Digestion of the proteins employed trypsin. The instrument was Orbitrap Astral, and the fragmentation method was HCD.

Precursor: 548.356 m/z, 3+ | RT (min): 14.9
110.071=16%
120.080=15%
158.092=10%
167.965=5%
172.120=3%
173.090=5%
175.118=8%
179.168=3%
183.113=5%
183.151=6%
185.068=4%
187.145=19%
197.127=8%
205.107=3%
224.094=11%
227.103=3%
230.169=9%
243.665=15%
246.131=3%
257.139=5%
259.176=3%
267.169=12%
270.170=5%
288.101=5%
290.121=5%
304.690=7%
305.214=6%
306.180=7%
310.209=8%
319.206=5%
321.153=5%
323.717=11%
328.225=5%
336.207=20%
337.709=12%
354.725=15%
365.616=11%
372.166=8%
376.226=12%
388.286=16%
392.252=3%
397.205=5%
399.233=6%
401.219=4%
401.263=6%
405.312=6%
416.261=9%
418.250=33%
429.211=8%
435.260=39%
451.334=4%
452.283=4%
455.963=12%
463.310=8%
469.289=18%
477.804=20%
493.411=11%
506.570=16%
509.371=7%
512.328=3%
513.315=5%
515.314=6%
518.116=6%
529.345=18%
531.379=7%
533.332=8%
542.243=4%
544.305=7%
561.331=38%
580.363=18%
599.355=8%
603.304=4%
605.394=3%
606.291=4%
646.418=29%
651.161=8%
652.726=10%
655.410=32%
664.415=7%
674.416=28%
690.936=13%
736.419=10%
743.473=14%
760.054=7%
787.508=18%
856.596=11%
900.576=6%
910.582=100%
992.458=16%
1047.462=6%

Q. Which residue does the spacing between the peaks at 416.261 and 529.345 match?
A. That is a gap of 113.084, so it matches leucine or isoleucine (L/I) (residue mass 113.084).

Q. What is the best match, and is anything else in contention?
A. [TMTpro]-QQLLLTLLLQR [0.99]

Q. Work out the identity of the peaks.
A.
mz,ion
158.09,y1-17
175.12,y1
305.21,intact tag
310.21,LLT-18 internal
328.23,LLT internal
399.23,y3-17
416.26,y3
529.35,y4
533.33,a2
544.31,b2-17
561.33,b2
646.42,a3
674.42,b3
743.47,y6
787.51,b4
900.58,b5

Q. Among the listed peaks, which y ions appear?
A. y1, y3, y4 and y6.

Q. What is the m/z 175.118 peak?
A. m/z 175.118 is due to y1, that is, the last residue (R), charge 1+.

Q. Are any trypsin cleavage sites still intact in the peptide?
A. None present.

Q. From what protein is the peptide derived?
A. Nesprin-2 (SYNE2, Q8WXH0), residues 3524 to 3534.